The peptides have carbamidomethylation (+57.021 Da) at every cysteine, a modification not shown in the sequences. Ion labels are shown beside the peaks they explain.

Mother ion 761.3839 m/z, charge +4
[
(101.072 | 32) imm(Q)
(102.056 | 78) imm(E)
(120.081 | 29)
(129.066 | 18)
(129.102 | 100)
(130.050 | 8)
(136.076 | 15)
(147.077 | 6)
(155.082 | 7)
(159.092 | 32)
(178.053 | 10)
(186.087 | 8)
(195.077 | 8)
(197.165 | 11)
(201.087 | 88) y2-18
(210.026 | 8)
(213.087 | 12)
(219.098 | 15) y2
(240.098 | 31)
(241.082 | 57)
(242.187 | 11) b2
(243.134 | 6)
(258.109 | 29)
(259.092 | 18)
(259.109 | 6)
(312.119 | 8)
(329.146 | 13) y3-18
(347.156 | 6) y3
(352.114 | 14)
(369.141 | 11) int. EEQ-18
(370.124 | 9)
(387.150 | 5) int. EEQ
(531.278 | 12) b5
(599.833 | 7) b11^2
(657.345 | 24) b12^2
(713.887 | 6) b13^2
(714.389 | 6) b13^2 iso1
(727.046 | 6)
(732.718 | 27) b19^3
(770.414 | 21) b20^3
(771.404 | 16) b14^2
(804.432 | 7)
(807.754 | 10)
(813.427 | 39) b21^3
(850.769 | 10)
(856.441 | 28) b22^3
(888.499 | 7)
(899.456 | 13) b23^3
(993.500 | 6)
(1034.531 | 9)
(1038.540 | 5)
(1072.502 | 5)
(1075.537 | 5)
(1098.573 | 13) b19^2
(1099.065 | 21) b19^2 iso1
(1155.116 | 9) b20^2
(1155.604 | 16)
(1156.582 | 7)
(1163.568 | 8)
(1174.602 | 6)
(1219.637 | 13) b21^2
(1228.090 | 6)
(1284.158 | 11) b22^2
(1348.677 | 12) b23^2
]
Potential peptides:
* KLSSDVRNLNADLDQIREQLEEEQEA	0.99
Modified residues: none; Formula: C125H208N38O50; Intensity explained: 49%; Backbone bonds with an ion: 12 of 25; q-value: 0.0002

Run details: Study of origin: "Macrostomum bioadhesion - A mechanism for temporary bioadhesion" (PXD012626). Source species: Macrostomum lignano. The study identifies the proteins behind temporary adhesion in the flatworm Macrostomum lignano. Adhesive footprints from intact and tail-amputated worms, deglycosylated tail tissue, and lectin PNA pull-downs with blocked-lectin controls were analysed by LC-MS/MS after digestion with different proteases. Recorded for this sample: strain: DV1; material: tail tissue; extract: deglycosylated. The enzyme used for digestion was Lys-N. Acquired on Q Exactive with HCD.